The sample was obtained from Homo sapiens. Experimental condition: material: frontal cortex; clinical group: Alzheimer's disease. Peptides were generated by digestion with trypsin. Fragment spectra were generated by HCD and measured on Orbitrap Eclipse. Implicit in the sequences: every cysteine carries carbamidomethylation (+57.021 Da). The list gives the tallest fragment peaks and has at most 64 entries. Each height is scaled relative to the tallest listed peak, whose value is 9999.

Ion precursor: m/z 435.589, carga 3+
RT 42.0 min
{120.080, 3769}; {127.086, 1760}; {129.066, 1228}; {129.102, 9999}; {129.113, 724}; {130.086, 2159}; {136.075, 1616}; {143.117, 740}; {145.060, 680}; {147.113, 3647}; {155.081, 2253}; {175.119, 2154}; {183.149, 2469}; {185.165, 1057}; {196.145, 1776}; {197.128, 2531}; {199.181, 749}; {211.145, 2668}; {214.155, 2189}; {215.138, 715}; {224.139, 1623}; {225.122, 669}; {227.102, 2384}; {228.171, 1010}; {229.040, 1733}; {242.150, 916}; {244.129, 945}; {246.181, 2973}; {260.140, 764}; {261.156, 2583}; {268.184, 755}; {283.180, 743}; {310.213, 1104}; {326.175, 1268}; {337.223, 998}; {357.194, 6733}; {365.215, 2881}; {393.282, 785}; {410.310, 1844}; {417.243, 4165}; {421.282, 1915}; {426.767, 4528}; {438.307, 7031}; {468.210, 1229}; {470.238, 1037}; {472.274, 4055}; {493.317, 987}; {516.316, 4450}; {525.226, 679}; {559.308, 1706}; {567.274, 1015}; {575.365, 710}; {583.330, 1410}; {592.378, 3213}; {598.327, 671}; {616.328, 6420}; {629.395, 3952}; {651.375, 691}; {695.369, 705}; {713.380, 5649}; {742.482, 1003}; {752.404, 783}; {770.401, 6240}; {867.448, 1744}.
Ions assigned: 147.113: y1 +K, 246.181: y2 +V, 472.274: y4 +PE, 559.308: y5 +S, 616.328: y6 +G, 713.380: y7 +P, 357.194: y7^2, 770.401: y8 +G, 867.448: y9 +P, 228.171: b2 +KV, 438.307: b4 +PL, 268.184: b5^2 +P, 592.378: b6 +G, 417.243: b9^2 +PGS, 129.102: y1-H2O, 130.086: y1-NH3, 598.327: y6-H2O, 695.369: y7-H2O, 211.145: b2-NH3, 421.282: b4-NH3, 365.215: b8-NH3^2, 410.310: a4, 127.086: int PG-CO, 145.060: int GS, 155.081: int PG, 197.128: int VP, 227.102: int PE, 310.213: int VPL, 468.210: int PGSPE, 567.274: int PGSPEV
Top hit: KVPLPGPGSPEVK 99%
Calculated mass: 1303.7500 Da
Share of listed intensity explained: 63%
Backbone bonds with an ion: 9 of 12
Source protein: Caskin-1 (CASKIN1, Q8WXD9)
Residues: 1249-1261
Neutral mass: 1303.745 Da
Residues the ladder does not order: K1-V2, P3-L4, P10-E11